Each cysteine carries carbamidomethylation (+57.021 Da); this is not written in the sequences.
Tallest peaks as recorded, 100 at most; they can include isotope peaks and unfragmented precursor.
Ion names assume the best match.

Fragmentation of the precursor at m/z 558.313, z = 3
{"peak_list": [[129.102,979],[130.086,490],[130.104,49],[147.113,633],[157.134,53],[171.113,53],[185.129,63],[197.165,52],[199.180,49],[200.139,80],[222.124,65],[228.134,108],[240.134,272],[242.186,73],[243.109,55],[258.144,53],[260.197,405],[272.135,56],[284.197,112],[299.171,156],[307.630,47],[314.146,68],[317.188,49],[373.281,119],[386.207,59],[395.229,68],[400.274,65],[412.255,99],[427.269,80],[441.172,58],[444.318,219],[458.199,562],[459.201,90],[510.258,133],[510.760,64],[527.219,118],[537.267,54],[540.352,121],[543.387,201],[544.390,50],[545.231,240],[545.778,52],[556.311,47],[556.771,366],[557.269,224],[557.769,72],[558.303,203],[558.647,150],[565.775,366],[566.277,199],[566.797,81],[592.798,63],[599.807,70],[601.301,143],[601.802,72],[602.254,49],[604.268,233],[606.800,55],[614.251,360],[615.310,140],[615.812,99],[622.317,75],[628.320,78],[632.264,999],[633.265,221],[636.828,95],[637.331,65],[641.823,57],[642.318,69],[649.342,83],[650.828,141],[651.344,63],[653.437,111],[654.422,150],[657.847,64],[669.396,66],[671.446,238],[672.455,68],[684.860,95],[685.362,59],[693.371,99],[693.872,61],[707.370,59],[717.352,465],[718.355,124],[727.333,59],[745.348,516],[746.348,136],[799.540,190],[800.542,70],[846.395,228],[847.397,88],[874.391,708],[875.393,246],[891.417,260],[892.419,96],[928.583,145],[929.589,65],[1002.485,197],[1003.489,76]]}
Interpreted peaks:
129.102 → y1-H2O
130.086 → y1-NH3
147.113 → y1
157.134 → internal AL-CO
171.113 → internal VA
185.129 → internal AL
200.139 → internal QV-CO
228.134 → internal QV
240.134 → internal EK-H2O
242.186 → y2-H2O
258.144 → internal EK
260.197 → y2
272.135 → b2
284.197 → internal VAL
299.171 → internal QVA
307.630 → b6-H2O^2
373.281 → y3
400.274 → y7^2
412.255 → internal QVAL
427.269 → internal KQVA
441.172 → b4-NH3
444.318 → y4
458.199 → b4
459.201 → b4+i
527.219 → b5-H2O
543.387 → y5
544.390 → y5+i
545.231 → b5
565.775 → b10^2
566.277 → b10^2+i
604.268 → a6
606.800 → b11-NH3^2
614.251 → b6-H2O
615.310 → b11^2
615.812 → b11^2+i
632.264 → b6
633.265 → b6+i
641.823 → b12-H2O^2
642.318 → b12-NH3^2
650.828 → b12^2
654.422 → y6-NH3
671.446 → y6
672.455 → y6+i
707.370 → b13^2
717.352 → a7
718.355 → a7+i
727.333 → b7-H2O
745.348 → b7
746.348 → b7+i
799.540 → y7
800.542 → y7+i
846.395 → a8
847.397 → a8+i
874.391 → b8
875.393 → b8+i
928.583 → y8
929.589 → y8+i
1002.485 → b9
1003.489 → b9+i
Shortlist:
1) RDADSSIEKQVALLK - confident, 99%
Mods: none
Monoisotopic mass: 1671.9155 Da
Cleavages seen: 12 of 14
Residues the ladder does not order: R1-D2, A3-D4

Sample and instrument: Recorded for this sample: run type: standard. Fragmented by HCD. Material: synthetic peptides.